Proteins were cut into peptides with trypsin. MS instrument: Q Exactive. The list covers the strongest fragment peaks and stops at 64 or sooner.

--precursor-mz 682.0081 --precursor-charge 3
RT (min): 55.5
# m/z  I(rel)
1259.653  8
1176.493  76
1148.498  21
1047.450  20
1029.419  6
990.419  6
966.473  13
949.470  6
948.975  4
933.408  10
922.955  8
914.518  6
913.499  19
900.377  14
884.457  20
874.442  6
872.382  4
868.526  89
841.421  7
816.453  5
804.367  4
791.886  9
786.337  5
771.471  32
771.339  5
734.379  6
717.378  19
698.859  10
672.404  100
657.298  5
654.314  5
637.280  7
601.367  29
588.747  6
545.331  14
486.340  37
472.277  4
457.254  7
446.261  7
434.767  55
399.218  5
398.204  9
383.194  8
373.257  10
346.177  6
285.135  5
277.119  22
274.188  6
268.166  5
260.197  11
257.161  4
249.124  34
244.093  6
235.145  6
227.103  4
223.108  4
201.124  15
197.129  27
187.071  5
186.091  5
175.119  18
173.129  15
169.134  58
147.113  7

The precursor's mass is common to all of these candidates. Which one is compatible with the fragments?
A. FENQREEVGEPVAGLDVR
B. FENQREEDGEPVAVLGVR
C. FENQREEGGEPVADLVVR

C, sequence FENQREEGGEPVADLVVR. b and y ions with a match: 7 for A, 7 for B and 19 for C.

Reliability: confident
Identified fragments:
y1: 175.119
y2: 274.188
y3: 373.257
y4: 486.340
y5: 601.367
y6: 672.404
y7: 771.471
y8: 868.526
y8++: 434.767
y16++: 884.457
y17++: 948.975
b2: 277.119
b6: 804.367
b7: 933.408
b8: 990.419
b9: 1047.450
b10: 1176.493
b10++: 588.747
b11++: 637.280
y2-NH3: 257.161
a2: 249.124
a10: 1148.498
internal PV-CO: 169.134
internal EG: 187.071
internal PV: 197.129
internal EP: 227.103
internal EN: 244.093
internal PVA: 268.166
internal GEPV: 383.194
y17++ M+1: 949.470